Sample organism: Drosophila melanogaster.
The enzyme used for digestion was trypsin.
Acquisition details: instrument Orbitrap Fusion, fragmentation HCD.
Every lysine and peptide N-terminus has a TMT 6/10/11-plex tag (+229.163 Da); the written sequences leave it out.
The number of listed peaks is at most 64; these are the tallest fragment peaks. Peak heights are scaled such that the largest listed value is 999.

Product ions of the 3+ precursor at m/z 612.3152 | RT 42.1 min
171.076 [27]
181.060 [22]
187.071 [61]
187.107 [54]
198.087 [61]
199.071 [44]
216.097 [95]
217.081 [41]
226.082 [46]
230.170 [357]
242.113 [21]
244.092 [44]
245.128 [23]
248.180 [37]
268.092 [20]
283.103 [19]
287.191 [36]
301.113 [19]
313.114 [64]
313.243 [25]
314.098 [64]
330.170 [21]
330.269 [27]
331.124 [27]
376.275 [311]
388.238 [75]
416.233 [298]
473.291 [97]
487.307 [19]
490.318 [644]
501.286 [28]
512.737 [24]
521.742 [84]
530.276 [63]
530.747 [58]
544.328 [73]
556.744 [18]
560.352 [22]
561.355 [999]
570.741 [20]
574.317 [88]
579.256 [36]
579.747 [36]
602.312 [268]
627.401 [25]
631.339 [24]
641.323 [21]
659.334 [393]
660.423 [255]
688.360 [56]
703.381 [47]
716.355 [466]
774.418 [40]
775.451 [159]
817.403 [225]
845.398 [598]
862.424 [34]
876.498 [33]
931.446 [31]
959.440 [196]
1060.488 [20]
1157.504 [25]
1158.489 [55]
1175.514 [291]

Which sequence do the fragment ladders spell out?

Precursor m/z 612.3152, charge 3+, neutral mass 1833.924 Da.

y series, reading in from the C-terminus, initial value water plus a proton (19.018):
y1 376.275: +357.257 = K(+229.16)
y2 490.318: +114.043 = N
y3 561.355: +71.037 = A
y4 660.423: +99.068 = V
y5 775.451: +115.028 = D
y6 876.498: +101.047 = T
Step from the final y ion to the whole peptide (MH+): 958.43 = a gap, not read here

The b series is read from the N-terminus and starts from a proton (1.007):
b1 287.191: +286.184 = G with the terminal +229.16
b2 416.233: +129.042 = E
b3 602.312: +186.079 = W
b4 659.334: +57.022 = G
b5 716.355: +57.021 = G
b6 845.398: +129.043 = E
b7 959.440: +114.042 = N
b8 1060.488: +101.048 = T
b9 1175.514: +115.026 = D

Record: peptide GEWGGENTDVANK, matched; mass 1833.926 Da, calculated.

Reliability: 99%
Peak annotations: 376.275: y1; 490.318: y2; 561.355: y3; 660.423: y4; 775.451: y5; 876.498: y6; 287.191: b1; 416.233: b2; 602.312: b3; 659.334: b4; 716.355: b5; 845.398: b6; 959.440: b7; 1060.488: b8; 1175.514: b9; 473.291: y2-NH3; 544.328: y3-NH3; 641.323: b4-H2O; 1157.504: b9-H2O; 1158.489: b9-NH3; 388.238: a2; 574.317: a3; 631.339: a4; 688.360: a5; 817.403: a6; 931.446: a7; 187.071: internal GE; 198.087: internal NT-H2O; 199.071: internal TD-H2O; 216.097: internal NT; 217.081: internal TD; 226.082: internal EN-H2O; 244.092: internal EN; 283.103: internal GEN-H2O; 301.113: internal GEN; 313.114: internal NTD-H2O; 331.124: internal NTD; 230.170: tag ion